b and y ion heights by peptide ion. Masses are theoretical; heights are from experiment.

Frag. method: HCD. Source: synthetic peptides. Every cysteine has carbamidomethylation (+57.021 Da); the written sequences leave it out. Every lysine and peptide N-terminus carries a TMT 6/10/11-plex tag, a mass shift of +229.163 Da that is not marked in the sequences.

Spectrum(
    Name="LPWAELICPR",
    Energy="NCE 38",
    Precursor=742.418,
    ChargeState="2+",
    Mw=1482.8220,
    ms2=[(175.119, 15, "y1"), (272.172, 8, "y2"), (343.254, 85, "b1"), (432.202, 7, "y3"), (571.295, 7, "y9^2"), (658.370, 14, "y5"), (787.413, 11, "y6"), (826.466, 19, "b5"), (858.450, 22, "y7"), (939.550, 11, "b6"), (1044.530, 8, "y8"), (1052.634, 6, "b7"), (1141.582, 100, "y9")]
)

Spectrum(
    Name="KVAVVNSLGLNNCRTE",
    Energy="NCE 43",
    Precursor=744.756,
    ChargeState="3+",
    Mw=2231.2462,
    ms2=[(148.060, 2, "y1"), (249.108, 3, "y2"), (294.218, 22, "b1^2"), (343.752, 36, "b2^2"), (379.270, 100, "b3^2"), (405.209, 4, "y3"), (428.805, 46, "b4^2"), (478.339, 19, "b5^2"), (535.360, 24, "b6^2"), (565.240, 3, "y4"), (578.876, 12, "b7^2"), (587.428, 9, "b1"), (635.418, 1, "b8^2"), (663.929, 4, "b9^2"), (679.283, 4, "y5"), (686.497, 5, "b2"), (757.534, 10, "b3"), (793.326, 5, "y6"), (856.602, 5, "b4"), (906.410, 2, "y7"), (955.670, 2, "b5"), (963.431, 11, "y8"), (1069.713, 1, "b6"), (1076.515, 3, "y9"), (1163.547, 3, "y10"), (1277.590, 3, "y11"), (1376.659, 2, "y12")]
)

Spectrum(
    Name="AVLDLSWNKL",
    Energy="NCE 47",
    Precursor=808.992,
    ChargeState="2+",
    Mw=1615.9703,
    ms2=[(301.207, 100, "b1"), (400.276, 50, "b2"), (489.360, 12, "y2"), (513.360, 15, "b3"), (603.403, 10, "y3"), (628.387, 68, "b4"), (741.471, 10, "b5"), (789.482, 3, "y4"), (828.503, 8, "b6"), (876.514, 4, "y5"), (989.598, 2, "y6"), (1104.625, 1, "y7")]
)

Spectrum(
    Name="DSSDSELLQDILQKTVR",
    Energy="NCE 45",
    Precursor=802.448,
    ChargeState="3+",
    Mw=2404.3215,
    ms2=[(175.119, 29, "y1"), (274.187, 6, "y2"), (345.197, 26, "b1"), (366.750, 1, "y4^2"), (375.235, 7, "y3"), (430.779, 2, "y5^2"), (432.229, 9, "b2"), (487.321, 4, "y6^2"), (519.261, 10, "b3"), (543.863, 14, "y7^2"), (601.377, 1, "y8^2"), (634.288, 72, "b4"), (665.406, 1, "y9^2"), (721.320, 33, "b5"), (721.948, 2, "y10^2"), (732.493, 5, "y4"), (778.490, 1, "y11^2"), (850.363, 100, "b6"), (860.552, 8, "y5"), (886.528, 2, "y13^2"), (963.447, 39, "b7"), (973.636, 12, "y6"), (1076.531, 10, "b8"), (1086.720, 14, "y7"), (1116.112, 1, "b16^2"), (1201.747, 12, "y8"), (1204.589, 2, "b9"), (1319.616, 10, "b10"), (1329.805, 11, "y9"), (1432.700, 1, "b11"), (1442.889, 5, "y10"), (1555.973, 2, "y11")]
)

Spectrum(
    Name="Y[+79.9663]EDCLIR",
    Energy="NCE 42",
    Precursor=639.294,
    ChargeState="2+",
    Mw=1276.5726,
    ms2=[(175.119, 100, "y1"), (288.203, 15, "y2"), (401.287, 9, "y3"), (473.200, 19, "b1"), (561.318, 66, "y4"), (602.242, 12, "b2"), (676.345, 11, "y5"), (717.269, 55, "b3"), (805.387, 6, "y6"), (877.300, 32, "b4"), (990.384, 11, "b5")]
)

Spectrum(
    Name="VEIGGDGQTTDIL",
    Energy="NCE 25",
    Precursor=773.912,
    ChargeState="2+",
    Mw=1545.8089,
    ms2=[(132.102, 1, "y1"), (245.186, 20, "y2"), (329.239, 6, "b1"), (360.213, 2, "y3"), (458.281, 15, "b2"), (461.261, 3, "y4"), (562.308, 3, "y5"), (571.365, 33, "b3"), (628.387, 17, "b4"), (685.408, 18, "b5"), (800.435, 39, "b6"), (857.457, 21, "b7"), (985.515, 86, "b8"), (1086.563, 24, "b9"), (1089.542, 2, "y11"), (1187.611, 14, "b10"), (1302.637, 100, "b11"), (1415.722, 2, "b12")]
)